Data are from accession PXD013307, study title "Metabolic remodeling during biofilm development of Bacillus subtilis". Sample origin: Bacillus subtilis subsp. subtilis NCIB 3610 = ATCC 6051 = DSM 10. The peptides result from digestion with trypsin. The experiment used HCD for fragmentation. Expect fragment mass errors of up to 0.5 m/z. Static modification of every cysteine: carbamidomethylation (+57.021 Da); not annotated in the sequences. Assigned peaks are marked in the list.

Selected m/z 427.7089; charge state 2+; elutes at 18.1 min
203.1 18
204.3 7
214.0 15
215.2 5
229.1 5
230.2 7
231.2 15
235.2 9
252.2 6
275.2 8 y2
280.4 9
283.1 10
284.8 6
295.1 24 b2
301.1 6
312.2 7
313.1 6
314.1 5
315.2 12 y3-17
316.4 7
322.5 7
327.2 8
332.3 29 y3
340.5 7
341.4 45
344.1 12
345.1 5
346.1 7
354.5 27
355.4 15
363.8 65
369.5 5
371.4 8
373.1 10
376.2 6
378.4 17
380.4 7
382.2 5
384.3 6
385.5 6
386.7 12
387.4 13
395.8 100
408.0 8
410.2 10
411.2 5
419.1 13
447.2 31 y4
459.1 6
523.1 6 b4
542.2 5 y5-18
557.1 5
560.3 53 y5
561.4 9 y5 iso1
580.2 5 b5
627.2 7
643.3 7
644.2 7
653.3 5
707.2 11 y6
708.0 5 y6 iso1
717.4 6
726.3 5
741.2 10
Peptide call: M[+15.9949]M[+15.9949]IDGKK (0.99)
PTMs: oxidation on M1 and oxidation on M2
Calculated mass: 853.4038 Da
Error: -0.6 ppm
Share of listed intensity explained: 24%
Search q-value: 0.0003
Source protein: Small ribosomal subunit protein uS7 (rpsG, P21469)
Protein positions: 30-36
Protein's organism: Bacillus subtilis
Residues whose order the peaks leave open: none